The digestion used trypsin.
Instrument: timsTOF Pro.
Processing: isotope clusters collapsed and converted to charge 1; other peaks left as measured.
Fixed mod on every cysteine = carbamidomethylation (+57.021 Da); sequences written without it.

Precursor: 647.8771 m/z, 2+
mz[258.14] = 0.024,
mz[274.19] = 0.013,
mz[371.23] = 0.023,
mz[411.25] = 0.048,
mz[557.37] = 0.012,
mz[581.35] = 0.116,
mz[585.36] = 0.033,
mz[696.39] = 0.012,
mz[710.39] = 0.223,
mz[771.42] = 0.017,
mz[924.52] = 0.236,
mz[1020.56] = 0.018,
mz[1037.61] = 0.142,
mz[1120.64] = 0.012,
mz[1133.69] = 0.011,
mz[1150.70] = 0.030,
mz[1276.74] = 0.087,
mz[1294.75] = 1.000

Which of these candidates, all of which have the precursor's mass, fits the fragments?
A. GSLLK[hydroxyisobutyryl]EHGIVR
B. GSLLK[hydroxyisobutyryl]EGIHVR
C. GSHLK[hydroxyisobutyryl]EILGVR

The answer is B, GSLLK[hydroxyisobutyryl]EGIHVR. The counts of b and y ions that match are 10 for A, 12 for B and 4 for C.

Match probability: 0.90
Annotated peaks: 274.19 y2 +VR; 411.25 y3 +H; 581.35 y5 +GI; 710.39 y6 +E; 924.52 y7 +K[hydroxyisobutyryl]; 1037.61 y8 +L; 1150.70 y9 +L; 258.14 b3 +GSL; 371.23 b4 +L; 585.36 b5 +K[hydroxyisobutyryl]; 771.42 b7 +EG; 1120.64 b10 +IHV; 696.39 b6-H2O; 557.37 a5; 1294.75 precursor